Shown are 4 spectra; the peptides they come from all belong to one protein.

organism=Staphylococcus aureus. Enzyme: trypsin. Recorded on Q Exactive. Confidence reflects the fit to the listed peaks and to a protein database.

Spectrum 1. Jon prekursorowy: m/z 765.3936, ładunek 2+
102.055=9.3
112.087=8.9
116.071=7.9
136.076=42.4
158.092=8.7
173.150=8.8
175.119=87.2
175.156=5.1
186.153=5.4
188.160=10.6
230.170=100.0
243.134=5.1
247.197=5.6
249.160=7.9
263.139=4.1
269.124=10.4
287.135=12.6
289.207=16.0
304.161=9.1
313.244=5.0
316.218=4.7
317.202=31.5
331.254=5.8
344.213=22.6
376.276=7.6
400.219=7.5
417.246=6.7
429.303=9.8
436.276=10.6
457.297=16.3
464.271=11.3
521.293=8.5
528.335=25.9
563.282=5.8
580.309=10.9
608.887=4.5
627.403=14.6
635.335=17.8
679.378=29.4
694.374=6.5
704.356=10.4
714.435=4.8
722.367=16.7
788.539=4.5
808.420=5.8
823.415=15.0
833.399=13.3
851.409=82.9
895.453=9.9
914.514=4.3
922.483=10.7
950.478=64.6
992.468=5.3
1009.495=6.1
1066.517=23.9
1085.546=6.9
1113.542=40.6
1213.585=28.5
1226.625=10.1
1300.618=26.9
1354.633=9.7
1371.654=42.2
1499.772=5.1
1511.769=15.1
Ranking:
  [TMT6plex]-SFGNSEVYIER	very strong
Fragment assignments: 102.06 = E immonium, 112.09 = R-17 immonium, 136.08 = Y immonium, 158.09 = y1-17, 175.12 = y1, 230.17 = intact tag, 243.13 = internal-IE, 263.14 = internal-VY, 287.14 = y2-17, 289.21 = a1, 304.16 = y2, 317.20 = b1, 400.22 = y3-17, 417.25 = y3, 436.28 = a2, 464.27 = b2, 521.29 = b3, 563.28 = y4-17, 580.31 = y4, 635.34 = b4, 679.38 = y5, 694.37 = a5, 704.36 = b5-18, 722.37 = b5, 808.42 = y6, 823.42 = a6, 833.40 = b6-18, 851.41 = b6, 895.45 = y7, 922.48 = a7, 950.48 = b7, 992.47 = y8-17, 1009.50 = y8, 1066.52 = y9, 1085.55 = a8, 1113.54 = b8, 1213.59 = y10, 1226.63 = b9

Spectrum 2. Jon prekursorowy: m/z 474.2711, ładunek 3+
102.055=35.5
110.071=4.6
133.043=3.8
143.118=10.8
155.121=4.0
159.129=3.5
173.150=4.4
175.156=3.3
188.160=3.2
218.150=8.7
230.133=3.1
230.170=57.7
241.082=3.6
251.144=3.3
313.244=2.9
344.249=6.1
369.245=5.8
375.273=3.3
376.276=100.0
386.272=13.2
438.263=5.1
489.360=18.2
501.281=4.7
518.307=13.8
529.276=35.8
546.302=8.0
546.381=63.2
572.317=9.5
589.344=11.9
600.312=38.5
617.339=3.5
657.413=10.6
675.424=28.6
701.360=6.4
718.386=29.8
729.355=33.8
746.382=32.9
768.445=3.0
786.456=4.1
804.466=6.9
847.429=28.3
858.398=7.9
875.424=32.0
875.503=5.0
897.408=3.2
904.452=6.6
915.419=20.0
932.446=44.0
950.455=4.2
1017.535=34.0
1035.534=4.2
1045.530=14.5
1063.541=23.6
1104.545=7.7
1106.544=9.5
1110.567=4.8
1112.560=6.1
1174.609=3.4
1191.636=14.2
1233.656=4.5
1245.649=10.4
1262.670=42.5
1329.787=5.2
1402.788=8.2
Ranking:
  [TMT6plex]-RC[Carbamidomethyl]AEEGIK[TMT6plex]	very strong
Fragment assignments: 102.06 = E immonium, 133.04 = C(cam) immonium, 230.17 = intact tag, 376.28 = y1, 386.27 = b1, 489.36 = y2, 518.31 = a2, 529.28 = b2-17, 546.30 = b2, 546.38 = y3, 589.34 = a3, 600.31 = b3-17, 617.34 = b3, 657.41 = y4-18, 675.42 = y4, 718.39 = a4, 729.36 = b4-17, 746.38 = b4, 786.46 = y5-18, 804.47 = y5, 847.43 = a5, 858.40 = b5-17, 875.42 = b5, 875.50 = y6, 904.45 = a6, 915.42 = b6-17, 932.45 = b6, 1017.54 = a7, 1035.53 = y7, 1045.53 = b7

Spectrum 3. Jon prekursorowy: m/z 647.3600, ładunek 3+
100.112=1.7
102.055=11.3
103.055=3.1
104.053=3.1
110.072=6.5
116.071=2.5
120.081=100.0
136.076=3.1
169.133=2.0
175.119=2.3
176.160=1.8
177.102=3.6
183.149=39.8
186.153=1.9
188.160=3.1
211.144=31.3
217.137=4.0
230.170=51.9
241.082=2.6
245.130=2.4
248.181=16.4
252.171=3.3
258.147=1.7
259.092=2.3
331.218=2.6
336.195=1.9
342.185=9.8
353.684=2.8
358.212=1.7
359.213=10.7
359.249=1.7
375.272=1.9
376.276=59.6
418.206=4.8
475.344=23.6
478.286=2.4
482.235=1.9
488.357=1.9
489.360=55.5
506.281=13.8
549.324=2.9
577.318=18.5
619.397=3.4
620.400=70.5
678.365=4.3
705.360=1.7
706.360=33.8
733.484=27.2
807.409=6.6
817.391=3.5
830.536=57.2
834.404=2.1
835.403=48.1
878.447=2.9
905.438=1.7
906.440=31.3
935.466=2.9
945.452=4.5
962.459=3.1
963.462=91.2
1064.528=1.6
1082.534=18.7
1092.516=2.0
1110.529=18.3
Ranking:
  [TMT6plex]-EFAEEAGFPLMIK[TMT6plex]	very strong
Fragment assignments: 102.06 = E immonium, 104.05 = M immonium, 120.08 = F immonium, 183.15 = internal-PL-28, 211.14 = internal-PL, 230.17 = intact tag, 241.08 = internal-EE-18, 245.13 = internal-FP, 259.09 = internal-EE, 331.22 = a1, 342.19 = internal-PLM, 358.21 = internal-FPL, 359.21 = b1, 359.25 = y1-17, 376.28 = y1, 478.29 = a2, 489.36 = y2, 506.28 = b2, 549.32 = a3, 577.32 = b3, 620.40 = y3, 678.37 = a4, 706.36 = b4, 733.48 = y4, 807.41 = a5, 817.39 = b5-18, 830.54 = y5, 835.40 = b5, 878.45 = a6, 906.44 = b6, 935.47 = a7, 945.45 = b7-18, 963.46 = b7, 1082.53 = a8, 1092.52 = b8-18, 1110.53 = b8

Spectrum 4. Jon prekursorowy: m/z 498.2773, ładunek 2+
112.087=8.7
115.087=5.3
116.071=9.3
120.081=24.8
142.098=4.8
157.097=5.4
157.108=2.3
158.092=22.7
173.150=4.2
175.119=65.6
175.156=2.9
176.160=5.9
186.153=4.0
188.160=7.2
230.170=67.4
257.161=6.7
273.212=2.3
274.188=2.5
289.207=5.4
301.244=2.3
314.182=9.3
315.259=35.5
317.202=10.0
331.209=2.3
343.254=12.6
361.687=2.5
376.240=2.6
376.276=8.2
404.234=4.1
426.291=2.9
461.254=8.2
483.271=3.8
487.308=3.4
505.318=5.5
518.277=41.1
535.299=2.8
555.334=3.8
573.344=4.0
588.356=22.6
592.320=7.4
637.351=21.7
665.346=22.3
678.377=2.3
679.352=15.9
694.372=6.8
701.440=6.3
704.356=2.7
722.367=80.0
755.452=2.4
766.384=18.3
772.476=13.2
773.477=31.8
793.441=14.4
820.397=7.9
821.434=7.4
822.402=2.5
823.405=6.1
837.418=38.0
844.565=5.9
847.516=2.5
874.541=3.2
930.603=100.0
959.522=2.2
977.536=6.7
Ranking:
  [TMT6plex]-SSGGFGVR	very strong
Fragment assignments: 112.09 = R-17 immonium, 120.08 = F immonium, 157.11 = y1-18, 158.09 = y1-17, 175.12 = y1, 230.17 = intact tag, 257.16 = y2-17, 274.19 = y2, 289.21 = a1, 314.18 = y3-17, 317.20 = b1, 331.21 = y3, 376.24 = a2, 404.23 = b2, 461.25 = b3, 518.28 = b4, 535.30 = y5, 592.32 = y6, 637.35 = a5, 665.35 = b5, 679.35 = y7, 694.37 = a6, 704.36 = b6-18, 722.37 = b6, 793.44 = a7, 821.43 = b7

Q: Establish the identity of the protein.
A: Pyruvate carboxylase (pycA, A0A0H3JRU9).

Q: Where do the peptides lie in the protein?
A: RCAEEGIK (97-104), EFAEEAGFPLMIK (149-161), SFGNSEVYIER (194-204), SSGGFGVR (368-375).

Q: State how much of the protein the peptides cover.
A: Coverage 3% (40/1150 residues).